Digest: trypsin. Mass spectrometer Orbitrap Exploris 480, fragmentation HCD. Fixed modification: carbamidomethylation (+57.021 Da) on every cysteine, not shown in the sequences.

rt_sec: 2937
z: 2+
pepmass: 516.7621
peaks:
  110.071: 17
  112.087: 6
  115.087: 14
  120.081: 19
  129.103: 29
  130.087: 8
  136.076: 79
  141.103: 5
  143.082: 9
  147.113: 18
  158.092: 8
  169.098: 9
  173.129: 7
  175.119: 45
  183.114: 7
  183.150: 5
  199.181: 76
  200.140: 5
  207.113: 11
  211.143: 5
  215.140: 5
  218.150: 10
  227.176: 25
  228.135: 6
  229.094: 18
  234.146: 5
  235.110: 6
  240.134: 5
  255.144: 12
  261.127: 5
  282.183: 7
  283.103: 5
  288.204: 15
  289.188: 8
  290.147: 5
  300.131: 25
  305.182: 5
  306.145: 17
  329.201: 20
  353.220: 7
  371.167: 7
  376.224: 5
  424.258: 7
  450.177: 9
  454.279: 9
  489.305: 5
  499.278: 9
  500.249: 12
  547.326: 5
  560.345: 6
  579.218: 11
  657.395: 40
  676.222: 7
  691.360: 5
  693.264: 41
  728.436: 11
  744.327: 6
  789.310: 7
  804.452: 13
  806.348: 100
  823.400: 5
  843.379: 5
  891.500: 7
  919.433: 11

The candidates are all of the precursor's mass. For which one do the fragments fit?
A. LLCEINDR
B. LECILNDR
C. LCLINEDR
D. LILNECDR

D, i.e. LILNECDR. b and y ions that find a matching peak: 5 for A, 3 for B, 3 for C and 8 for D.

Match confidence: 0.99
Peaks accounted for: 112.087 = imm(R-NH3), 158.092 = y1-NH3, 175.119 = y1, 199.181 = a2, 227.176 = b2, 290.147 = y2, 450.177 = y3, 579.218 = y4, 693.264 = y5, 806.348 = y6, 919.433 = y7